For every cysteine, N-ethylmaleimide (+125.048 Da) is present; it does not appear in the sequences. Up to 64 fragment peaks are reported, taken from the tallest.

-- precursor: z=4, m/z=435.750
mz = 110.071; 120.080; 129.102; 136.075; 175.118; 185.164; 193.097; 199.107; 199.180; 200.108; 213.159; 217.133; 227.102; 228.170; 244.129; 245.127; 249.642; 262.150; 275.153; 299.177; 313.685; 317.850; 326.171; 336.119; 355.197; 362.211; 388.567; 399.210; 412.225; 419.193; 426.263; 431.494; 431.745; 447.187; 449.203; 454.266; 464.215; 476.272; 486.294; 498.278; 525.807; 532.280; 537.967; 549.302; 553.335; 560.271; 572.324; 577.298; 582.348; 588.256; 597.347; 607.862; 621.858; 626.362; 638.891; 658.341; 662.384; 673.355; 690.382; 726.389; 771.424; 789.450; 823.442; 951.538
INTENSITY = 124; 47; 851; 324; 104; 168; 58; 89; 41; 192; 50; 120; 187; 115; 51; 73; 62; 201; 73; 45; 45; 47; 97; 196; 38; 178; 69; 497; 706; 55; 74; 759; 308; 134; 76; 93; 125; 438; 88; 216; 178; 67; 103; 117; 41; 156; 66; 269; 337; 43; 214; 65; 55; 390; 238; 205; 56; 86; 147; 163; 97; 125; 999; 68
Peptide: KDGYIIVKPEVVHSR [almost certain]
Chemical formula: C79H130N22O22
Calculated monoisotopic mass: 1738.9730 Da
Explained intensity: 78%
Precursor neutral mass: 1738.971 Da
Fragment ions:
175.12 → y1
262.15 → y2
399.21 → y3
200.11 → y3(2+)
498.28 → y4
249.64 → y4(2+)
597.35 → y5
299.18 → y5(2+)
726.39 → y6
823.44 → y7
412.23 → y7(2+)
275.15 → y7(3+)
951.54 → y8
476.27 → y8(2+)
317.85 → y8(3+)
525.81 → y9(2+)
582.35 → y10(2+)
388.57 → y10(3+)
638.89 → y11(2+)
426.26 → y11(3+)
537.97 → y14(3+)
244.13 → b2
464.22 → b4
577.30 → b5
690.38 → b6
789.45 → b7
572.32 → b10(2+)
621.86 → b11(2+)
245.13 → y2-17
227.10 → b2-17
447.19 → b4-17
560.27 → b5-17
673.36 → b6-17
662.38 → b12-18(2+)
549.30 → a5
431.49 → parent-17(4+)
185.16 → int. IV-28
213.16 → int. IV
228.17 → int. VK
326.17 → int. PEV
336.12 → int. DGY
355.20 → int. KPE
449.20 → int. DGYI
454.27 → int. VKPE
110.07 → imm(H)
136.08 → imm(Y)
431.75 → parent-17(4+) isotope

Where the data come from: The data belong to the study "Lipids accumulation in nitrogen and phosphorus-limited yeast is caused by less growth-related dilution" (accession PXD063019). Organisms in this study: Yarrowia lipolytica and Rhodotorula toruloides. Experimental condition: strain: IFO0880; material: cells; method: label-free data-dependent acquisition, Orbitrap Fusion Lumos. The proteins had been digested by trypsin. Fragmentation = HCD.